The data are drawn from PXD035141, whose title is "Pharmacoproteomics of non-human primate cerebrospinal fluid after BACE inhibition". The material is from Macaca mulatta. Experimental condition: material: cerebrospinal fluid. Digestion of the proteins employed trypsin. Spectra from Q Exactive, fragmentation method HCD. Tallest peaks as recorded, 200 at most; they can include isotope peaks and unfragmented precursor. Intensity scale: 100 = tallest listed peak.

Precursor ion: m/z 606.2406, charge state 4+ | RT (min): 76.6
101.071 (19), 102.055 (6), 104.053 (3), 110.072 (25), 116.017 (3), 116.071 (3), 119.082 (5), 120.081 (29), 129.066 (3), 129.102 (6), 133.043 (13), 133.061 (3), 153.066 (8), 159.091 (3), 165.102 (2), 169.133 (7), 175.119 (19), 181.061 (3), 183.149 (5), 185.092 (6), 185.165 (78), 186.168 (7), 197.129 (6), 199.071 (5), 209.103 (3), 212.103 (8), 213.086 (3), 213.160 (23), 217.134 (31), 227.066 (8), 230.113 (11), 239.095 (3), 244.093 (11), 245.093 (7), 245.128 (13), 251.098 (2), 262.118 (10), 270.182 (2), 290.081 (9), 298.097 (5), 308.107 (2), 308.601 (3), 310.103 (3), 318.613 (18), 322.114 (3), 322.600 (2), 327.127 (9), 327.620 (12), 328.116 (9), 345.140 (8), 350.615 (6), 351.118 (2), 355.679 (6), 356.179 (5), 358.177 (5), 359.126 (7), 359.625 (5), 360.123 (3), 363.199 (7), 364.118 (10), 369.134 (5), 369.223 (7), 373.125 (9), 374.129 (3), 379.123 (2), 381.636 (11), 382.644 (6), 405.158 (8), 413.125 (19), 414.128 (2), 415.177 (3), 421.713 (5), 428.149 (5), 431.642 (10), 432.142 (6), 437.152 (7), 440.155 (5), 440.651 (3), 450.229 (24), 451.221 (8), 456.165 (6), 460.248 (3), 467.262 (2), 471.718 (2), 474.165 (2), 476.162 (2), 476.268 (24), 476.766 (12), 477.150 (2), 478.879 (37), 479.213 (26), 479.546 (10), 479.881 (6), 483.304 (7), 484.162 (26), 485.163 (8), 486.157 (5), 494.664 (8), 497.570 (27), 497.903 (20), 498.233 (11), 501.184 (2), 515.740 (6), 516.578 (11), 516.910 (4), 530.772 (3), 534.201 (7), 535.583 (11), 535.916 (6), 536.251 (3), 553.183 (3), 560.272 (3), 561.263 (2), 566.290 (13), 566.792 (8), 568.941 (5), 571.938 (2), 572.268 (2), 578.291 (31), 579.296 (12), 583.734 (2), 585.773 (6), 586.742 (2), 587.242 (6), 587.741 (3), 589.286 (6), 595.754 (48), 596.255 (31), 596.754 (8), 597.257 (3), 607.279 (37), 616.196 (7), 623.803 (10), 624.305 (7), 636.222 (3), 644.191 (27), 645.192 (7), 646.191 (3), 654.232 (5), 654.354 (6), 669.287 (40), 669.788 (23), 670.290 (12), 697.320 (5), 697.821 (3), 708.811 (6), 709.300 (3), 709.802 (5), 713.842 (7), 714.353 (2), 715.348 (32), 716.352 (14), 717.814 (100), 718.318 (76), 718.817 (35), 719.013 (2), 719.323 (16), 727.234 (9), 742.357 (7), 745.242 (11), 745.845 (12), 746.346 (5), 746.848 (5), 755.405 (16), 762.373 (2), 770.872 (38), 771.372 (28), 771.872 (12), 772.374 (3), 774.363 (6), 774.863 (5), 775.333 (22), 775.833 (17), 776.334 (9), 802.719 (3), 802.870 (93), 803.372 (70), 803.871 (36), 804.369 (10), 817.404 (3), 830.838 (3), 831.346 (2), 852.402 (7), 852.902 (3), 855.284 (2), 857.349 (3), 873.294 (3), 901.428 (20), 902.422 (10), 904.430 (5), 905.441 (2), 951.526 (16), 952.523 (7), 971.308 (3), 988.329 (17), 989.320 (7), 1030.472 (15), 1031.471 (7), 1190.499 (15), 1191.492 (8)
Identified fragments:
- 101.07: Imm-Q
- 102.06: Imm-E
- 110.07: Imm-H
- 120.08: Imm-F
- 133.04: Imm-C(cam)
- 159.09: Imm-W
- 175.12: y1
- 185.09: int DP-CO
- 209.10: int HA
- 212.10: int TQ-H2O
- 213.09: int DP
- 230.11: int TQ
- 244.09: int QD
- 245.13: y2-NH3
- 290.08: int C[Carbamidomethyl]E
- 298.10: int C[Carbamidomethyl]H
- 308.11: int FC[Carbamidomethyl]
- 322.60: b5++
- 327.13: int TQD-H2O
- 345.14: int TQD
- 358.18: y6++
- 363.20: y3
- 364.12: b6-H2O++
- 369.13: int C[Carbamidomethyl]HA
- 373.13: b6++
- 405.16: int PFC[Carbamidomethyl]
- 413.13: b3
- 414.13: b3 iso1
- 428.15: b7-H2O++
- 437.15: b7++
- 450.23: y4
- 451.22: y7++
- 456.17: a4
- 476.16: int C[Carbamidomethyl]EW
- 478.88: y11+++
- 479.21: y11+++ iso1
- 479.55: y11+++ iso2
- 479.88: y11+++ iso3
- 484.16: b4
- 485.16: b4 iso1
- 486.16: b8-NH3++
- 494.66: b8++
- 515.74: y8++
- 534.20: int PFC[Carbamidomethyl]E
- 560.27: y5-H2O
- 561.26: y5-NH3
- 578.29: y5
- 579.30: y5 iso1
- 586.74: y9-H2O++
- 587.24: y9-NH3++
- 587.74: y9-NH3++ iso1
- 595.75: y9++
- 596.26: y9++ iso1
- 596.75: y9++ iso2
- 597.26: y9++ iso3
- 616.20: a5
- 644.19: b5
- 645.19: b5 iso1
- 646.19: b5 iso2
- 669.29: y10++
- 669.79: y10++ iso1
- 670.29: y10++ iso2
- 708.81: y11-H2O++
- 709.30: y11-NH3++
- 709.80: y11-NH3++ iso1
- 715.35: y6
- 716.35: y6 iso1
- 717.81: y11++
- 718.32: y11++ iso1
- 718.82: y11++ iso2
- 719.32: y11++ iso3
- 727.23: b6-H2O
- 745.24: b6
- 775.33: y12++
- 775.83: y12++ iso1
- 776.33: y12++ iso2
- 830.84: y13-NH3++
- 831.35: y13-NH3++ iso1
- 855.28: b7-H2O
- 873.29: b7
- 901.43: y7
- 971.31: b8-NH3
- 988.33: b8
- 1030.47: y8
- 1031.47: y8 iso1
- 1190.50: y9
- 1191.49: y9 iso1
Peptide matches:
#1 DC[Carbamidomethyl]HAC[Carbamidomethyl]TQDPFC[Carbamidomethyl]EWHQSTSR	very strong, 99%
Precursor mass error: +0.5 ppm | Share of listed intensity explained: 52% | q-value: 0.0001 | Measured neutral mass: 2420.933 Da